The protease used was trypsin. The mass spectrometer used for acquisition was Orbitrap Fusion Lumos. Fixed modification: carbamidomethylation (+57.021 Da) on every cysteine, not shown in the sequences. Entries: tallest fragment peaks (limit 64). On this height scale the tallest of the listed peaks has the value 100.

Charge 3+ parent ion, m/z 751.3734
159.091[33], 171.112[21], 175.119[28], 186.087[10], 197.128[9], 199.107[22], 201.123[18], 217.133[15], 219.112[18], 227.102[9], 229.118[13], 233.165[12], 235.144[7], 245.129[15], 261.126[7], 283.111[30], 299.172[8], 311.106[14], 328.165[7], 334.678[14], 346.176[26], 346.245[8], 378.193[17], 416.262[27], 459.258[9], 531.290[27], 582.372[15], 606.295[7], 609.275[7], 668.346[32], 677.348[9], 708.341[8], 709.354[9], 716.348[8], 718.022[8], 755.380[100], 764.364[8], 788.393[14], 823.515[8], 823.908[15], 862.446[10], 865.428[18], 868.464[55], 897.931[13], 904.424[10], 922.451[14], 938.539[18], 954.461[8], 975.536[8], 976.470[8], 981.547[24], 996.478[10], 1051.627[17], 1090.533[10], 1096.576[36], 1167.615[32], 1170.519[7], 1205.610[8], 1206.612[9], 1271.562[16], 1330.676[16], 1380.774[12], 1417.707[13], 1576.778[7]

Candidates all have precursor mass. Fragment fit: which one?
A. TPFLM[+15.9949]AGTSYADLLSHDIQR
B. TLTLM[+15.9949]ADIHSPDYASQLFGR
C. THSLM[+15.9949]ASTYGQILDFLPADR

TPFLM[+15.9949]AGTSYADLLSHDIQR, choice A. Count the b and y ions that match: 21 for A, 1 for B and 2 for C.

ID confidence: near certain
Interpreted peaks:
175.119 → y1 +R
416.262 → y3 +IQ
531.290 → y4 +D
668.346 → y5 +H
334.678 → y5^2
755.380 → y6 +S
378.193 → y6^2
868.464 → y7 +L
981.547 → y8 +L
1096.576 → y9 +D
1167.615 → y10 +A
1330.676 → y11 +Y
1417.707 → y12 +S
709.354 → y12^2
788.393 → y14^2 +GT
823.908 → y15^2 +A
199.107 → b2 +TP
346.176 → b3 +F
459.258 → b4 +L
606.295 → b5 +M[+15.9949]
1271.562 → b12
328.165 → b3-18
716.348 → b7-18
904.424 → b9-18
171.112 → a2
201.123 → LS internal
217.133 → PF-28 internal
229.118 → DL internal
245.129 → PF internal
261.126 → LM[+15.9949] internal